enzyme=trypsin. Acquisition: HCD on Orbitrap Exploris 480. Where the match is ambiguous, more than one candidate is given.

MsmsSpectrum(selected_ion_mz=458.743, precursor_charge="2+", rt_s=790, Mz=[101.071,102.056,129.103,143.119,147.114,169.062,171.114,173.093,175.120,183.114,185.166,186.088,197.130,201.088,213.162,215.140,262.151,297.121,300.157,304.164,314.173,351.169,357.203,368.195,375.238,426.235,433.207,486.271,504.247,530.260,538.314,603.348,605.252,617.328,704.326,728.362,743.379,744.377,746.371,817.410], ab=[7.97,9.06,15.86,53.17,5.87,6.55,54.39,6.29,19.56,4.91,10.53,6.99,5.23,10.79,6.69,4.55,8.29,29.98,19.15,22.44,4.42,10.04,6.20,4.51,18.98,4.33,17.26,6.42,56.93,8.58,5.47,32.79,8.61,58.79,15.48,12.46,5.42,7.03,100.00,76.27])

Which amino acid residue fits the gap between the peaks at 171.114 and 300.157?
Observed 129.043, residue mass 129.043, matched to glutamate (E).

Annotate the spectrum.
175.12 is y1, 304.16 is y2, 433.21 is y3, 504.25 is y4, 617.33 is y5, 746.37 is y6, 817.41 is y7, 171.11 is b2, 300.16 is b3, 728.36 is y6-H2O, 143.12 is a2, 173.09 is int. AE-CO, 201.09 is int. AE, 314.17 is int. AEL, 102.06 is E immonium

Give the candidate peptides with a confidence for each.
VAELAEER, secure, 99%

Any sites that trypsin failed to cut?
The peptide contains none.

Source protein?
DUF1722 domain-containing protein (C3Y92_13615, A0A4P6HME1, Solidesulfovibrio carbinolicus), residues 90 to 97.

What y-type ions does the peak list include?
y1, y2, y3, y4, y5, y6 and y7.